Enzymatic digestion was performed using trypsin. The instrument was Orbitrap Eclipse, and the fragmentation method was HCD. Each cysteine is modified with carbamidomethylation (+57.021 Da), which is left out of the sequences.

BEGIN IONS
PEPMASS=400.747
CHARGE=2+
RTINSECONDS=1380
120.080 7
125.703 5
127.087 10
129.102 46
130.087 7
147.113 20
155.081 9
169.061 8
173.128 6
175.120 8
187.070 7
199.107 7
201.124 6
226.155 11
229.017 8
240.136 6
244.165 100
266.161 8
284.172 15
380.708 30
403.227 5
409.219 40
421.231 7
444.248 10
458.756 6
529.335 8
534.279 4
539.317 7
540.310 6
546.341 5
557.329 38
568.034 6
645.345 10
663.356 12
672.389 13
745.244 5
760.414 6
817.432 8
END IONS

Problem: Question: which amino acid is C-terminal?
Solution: Residue: lysine (K).

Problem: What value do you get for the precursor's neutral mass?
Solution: Take the m/z, subtract 1.00728, multiply what remains by 2, and you get 799.479 Da.

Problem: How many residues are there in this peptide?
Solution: It has 7 residues.

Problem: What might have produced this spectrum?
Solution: KSLIDPK
P(correct): 85%
Also possible: something else (15%)

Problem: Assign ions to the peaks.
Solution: [(129.102, "y1-H2O"), (130.087, "y1-NH3"), (147.113, "y1"), (199.107, "b2-NH3"), (226.155, "y2-H2O"), (244.165, "y2"), (529.335, "a5"), (539.317, "b5-H2O"), (540.310, "b5-NH3"), (557.329, "b5"), (672.389, "y6")]